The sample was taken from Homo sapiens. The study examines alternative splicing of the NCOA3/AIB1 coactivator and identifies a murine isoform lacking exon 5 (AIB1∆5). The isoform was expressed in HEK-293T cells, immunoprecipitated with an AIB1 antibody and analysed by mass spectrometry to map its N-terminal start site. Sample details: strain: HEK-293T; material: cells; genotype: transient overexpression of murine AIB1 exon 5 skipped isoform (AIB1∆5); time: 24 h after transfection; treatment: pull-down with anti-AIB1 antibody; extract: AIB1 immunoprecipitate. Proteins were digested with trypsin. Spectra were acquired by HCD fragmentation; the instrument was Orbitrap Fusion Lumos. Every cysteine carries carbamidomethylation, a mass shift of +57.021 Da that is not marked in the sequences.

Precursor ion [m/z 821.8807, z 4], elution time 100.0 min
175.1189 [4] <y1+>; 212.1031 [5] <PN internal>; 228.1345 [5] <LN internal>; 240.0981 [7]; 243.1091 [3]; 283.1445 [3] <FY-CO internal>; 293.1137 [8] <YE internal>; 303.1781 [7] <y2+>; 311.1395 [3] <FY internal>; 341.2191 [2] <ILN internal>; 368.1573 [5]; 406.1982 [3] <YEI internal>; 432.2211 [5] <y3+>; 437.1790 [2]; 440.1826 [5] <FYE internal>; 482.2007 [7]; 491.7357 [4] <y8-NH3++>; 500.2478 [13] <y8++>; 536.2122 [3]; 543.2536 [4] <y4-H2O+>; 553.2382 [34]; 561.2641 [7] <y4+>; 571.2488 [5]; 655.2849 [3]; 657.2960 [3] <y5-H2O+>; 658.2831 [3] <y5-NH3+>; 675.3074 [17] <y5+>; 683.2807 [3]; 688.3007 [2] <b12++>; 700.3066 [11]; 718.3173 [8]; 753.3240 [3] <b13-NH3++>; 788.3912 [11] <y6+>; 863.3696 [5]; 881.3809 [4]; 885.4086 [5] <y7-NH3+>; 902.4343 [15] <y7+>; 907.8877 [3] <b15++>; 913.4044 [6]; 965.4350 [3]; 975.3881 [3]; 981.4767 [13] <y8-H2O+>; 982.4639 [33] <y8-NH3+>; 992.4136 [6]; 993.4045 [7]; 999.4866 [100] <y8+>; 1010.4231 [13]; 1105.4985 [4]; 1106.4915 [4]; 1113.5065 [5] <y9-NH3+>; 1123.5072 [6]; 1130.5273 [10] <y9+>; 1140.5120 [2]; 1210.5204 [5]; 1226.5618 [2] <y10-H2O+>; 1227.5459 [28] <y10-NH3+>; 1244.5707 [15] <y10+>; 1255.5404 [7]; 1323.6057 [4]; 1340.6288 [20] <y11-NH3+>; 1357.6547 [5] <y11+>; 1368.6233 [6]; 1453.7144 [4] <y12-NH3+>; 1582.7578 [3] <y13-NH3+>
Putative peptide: ADNNFNKEQQN(+0.98)AFYEILNMPNLNEEQR (prob. 0.20) / ADNNFN(+0.98)KEQQNAFYEILNMPNLNEEQR (prob. 0.20) / ADN(+0.98)NFNKEQQNAFYEILNMPNLNEEQR (prob. 0.20) / ADNN(+0.98)FNKEQQNAFYEILNMPNLNEEQR (prob. 0.20) / anything else (prob. 0.20)
Observed mass: 3283.494 Da